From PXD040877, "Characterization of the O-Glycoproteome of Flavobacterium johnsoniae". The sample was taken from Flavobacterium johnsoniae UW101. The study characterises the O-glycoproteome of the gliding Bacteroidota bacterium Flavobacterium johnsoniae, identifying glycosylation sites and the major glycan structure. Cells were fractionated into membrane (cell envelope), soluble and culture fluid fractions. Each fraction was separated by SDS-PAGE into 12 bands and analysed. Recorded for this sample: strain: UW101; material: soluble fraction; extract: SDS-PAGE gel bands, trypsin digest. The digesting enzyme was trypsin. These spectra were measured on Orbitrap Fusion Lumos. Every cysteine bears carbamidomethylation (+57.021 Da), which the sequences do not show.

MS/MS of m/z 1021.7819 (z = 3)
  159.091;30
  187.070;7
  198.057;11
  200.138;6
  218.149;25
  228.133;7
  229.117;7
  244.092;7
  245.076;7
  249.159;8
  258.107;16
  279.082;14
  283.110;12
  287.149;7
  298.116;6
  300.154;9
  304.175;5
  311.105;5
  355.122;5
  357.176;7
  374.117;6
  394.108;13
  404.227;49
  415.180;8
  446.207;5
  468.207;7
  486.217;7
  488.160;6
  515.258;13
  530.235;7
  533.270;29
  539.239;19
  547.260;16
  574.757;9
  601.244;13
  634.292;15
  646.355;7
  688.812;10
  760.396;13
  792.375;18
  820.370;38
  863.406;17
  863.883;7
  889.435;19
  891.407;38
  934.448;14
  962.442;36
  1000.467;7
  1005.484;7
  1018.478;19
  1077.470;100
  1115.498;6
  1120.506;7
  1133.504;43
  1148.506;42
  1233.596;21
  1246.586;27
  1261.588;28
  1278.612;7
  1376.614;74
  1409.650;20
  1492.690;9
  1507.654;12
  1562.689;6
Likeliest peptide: FRNESWAADALDMM(ox)YLDEENLEWAK (strong); else FRNESWAADALDM(ox)MYLDEENLEWAK (very weak)
Calculated mass: 3062.3426 Da; Precursor error: -6.1 ppm; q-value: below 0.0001; Protein's organism: Flavobacterium johnsoniae; Order taken from the database: F1-R2, N3-E4, A24-K25
Marked peaks, taking the likeliest candidate: 1077.470 b9, 1376.614 b12, 404.227 y3, 1133.504 y9, 1148.506 b10, 820.370 b6, 891.407 b7, 962.442 b8, 159.091 imm. W, 533.270 y4, 1261.588 b11, 1246.586 y10, 218.149 y2, 1233.596 a11, 1409.650 y11, 539.239 b9²⁺, 1018.478 y8, 889.435 y7, 792.375 a6, 863.406 a7, 258.107 internal-AAD, 547.260 b4, 634.292 b5, 279.082 internal-MM(ox), 934.448 a8, 760.396 y6, 515.258 y4-H2O, 394.108 internal-DMM(ox), 1507.654 b13, 283.110 internal-M(ox)Y-CO, 688.812 b12²⁺, 574.757 b10²⁺, 300.154 internal-DAL, 1492.690 y12-CH4SO, 415.180 internal-DALD, 1000.467 y8-H2O, 229.117 internal-LD, 646.355 y5, 486.217 internal-EENL, 357.176 internal-ENL, 1120.506 a10, 187.070 internal-AD, 530.235 b4-NH3, 245.076 internal-DE, 228.133 internal-NL, 287.149 b2-NH3, 244.092 internal-NE, 1115.498 y9-H2O, 488.160 internal-DEEN, 374.117 internal-DEE, 200.138 y2-H2O, 311.105 internal-M(ox)Y, 304.175 b2, 446.207 b7²⁺